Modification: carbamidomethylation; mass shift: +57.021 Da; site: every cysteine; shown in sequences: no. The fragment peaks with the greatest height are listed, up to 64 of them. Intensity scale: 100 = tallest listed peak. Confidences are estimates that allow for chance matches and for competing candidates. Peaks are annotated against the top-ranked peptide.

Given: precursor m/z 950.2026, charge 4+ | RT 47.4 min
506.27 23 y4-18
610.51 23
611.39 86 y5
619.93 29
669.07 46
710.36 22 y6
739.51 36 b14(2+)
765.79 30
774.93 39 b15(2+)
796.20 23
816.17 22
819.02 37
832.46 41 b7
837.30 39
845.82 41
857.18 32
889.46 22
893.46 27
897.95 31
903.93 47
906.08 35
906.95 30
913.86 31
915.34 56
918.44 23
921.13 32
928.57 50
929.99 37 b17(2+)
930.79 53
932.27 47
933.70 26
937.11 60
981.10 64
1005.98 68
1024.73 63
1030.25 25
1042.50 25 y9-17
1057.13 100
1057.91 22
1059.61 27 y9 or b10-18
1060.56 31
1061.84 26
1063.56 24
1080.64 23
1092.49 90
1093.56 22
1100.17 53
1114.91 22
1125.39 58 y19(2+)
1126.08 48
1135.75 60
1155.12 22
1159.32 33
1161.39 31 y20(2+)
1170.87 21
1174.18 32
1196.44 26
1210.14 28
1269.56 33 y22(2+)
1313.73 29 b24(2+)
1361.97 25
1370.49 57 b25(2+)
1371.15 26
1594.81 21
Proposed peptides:
1. KAENYLISTGIADTAYFGAEAEFYIFDSVSFDSR - fairly high, 90%
Mass error: +0.7 ppm | Matched intensity: 23% | Cleavages seen: 9 of 33 | Protein match: Glutamine synthetase (glnA1, P9WN39) | Protein positions: 114-147 | Measured neutral mass: 3796.781 Da | Order not fixed by the main ion series: K1-I7, S8-A12, D13-T14, Y16-F17, G18-Y24, F26-S28, S30-R34

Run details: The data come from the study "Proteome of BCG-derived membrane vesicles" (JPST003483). This one is from Mycobacterium tuberculosis variant bovis BCG. Sample conditions: strain: BCG; material: membrane vesicles; extract: SDS-PAGE in-gel tryptic digest. Proteins were subjected to digestion with trypsin. Acquisition was done on LTQ Orbitrap Velos Pro. Fragment m/z values are accurate only to about 0.5.